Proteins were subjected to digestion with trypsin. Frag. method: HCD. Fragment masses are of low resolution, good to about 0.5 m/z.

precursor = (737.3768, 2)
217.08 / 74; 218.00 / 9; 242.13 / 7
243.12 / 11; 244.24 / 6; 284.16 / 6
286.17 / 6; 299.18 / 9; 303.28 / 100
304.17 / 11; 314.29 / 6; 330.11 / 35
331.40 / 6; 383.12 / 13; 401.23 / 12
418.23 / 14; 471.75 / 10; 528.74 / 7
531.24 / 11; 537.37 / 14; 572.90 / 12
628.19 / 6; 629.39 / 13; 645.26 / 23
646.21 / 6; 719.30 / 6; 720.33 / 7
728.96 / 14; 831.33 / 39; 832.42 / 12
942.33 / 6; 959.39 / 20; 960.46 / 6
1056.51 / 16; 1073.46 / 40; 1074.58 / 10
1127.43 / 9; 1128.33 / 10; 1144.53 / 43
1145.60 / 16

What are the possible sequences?
SEIANQWNLDKR (0.99)

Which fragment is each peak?
303.28 [y2]; 418.23 [y3]; 531.24 [y4]; 645.26 [y5]; 831.33 [y6]; 959.39 [y7]; 1073.46 [y8]; 537.37 [y8++]; 1144.53 [y9]; 572.90 [y9++]; 629.39 [y10++]; 217.08 [b2]; 330.11 [b3]; 401.23 [b4]; 1056.51 [b9]; 286.17 [y2-NH3]; 628.19 [y5-NH3]; 942.33 [y7-NH3]; 1127.43 [y9-NH3]; 383.12 [b4-H2O]; 646.21 [y5 13C]; 832.42 [y6 13C]; 960.46 [y7 13C]; 1074.58 [y8 13C]; 1145.60 [y9 13C]

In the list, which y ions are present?
y2, y3, y4, y5, y6, y7, y8, y9 and y10.

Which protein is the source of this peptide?
Glycerol kinase (glpK, P18157), residues 457 to 468.